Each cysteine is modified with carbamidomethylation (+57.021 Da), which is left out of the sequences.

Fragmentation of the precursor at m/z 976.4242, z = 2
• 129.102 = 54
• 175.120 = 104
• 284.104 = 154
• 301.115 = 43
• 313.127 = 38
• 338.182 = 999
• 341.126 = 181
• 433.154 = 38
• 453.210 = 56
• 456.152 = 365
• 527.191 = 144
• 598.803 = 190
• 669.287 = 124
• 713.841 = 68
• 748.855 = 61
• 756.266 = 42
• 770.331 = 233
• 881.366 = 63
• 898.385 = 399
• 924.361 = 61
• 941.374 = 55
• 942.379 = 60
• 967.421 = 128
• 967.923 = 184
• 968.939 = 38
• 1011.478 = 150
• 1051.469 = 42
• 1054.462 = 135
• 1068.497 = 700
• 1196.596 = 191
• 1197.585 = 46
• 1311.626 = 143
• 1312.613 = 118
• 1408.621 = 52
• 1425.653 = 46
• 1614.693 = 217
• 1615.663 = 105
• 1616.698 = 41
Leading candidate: WN[-17.0265]GDANDKGIQTSEDYR
Posterior probability: 0.70
Neutral mass: 1950.834 Da
Peak identities: y(1) 175.120 | b(2) 284.104 | int. DAN 301.115 | a(3) 313.127 | y(2) 338.182 | b(3) 341.126 | y(3) 453.210 | b(4) 456.152 | b(5) 527.191 | y(10)^2 598.803 | y(5) 669.287 | y(13)^2 748.855 | b(7) 756.266 | y(6) 770.331 | y(7)-17 881.366 | y(7) 898.385 | b(9)-17 924.361 | b(9) 941.374 | b(9) M+1 942.379 | p-18^2 967.421 | p-17^2 967.923 | y(8) 1011.478 | y(9)-17 1051.469 | b(10) 1054.462 | y(9) 1068.497 | y(10) 1196.596 | y(11) 1311.626 | y(12)-17 1408.621 | y(12) 1425.653 | b(15) 1614.693

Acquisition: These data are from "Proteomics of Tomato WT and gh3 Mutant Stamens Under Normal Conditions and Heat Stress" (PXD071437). organism=Solanum lycopersicum. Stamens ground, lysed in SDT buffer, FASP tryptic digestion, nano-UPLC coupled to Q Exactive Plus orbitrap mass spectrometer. For digestion, trypsin was used.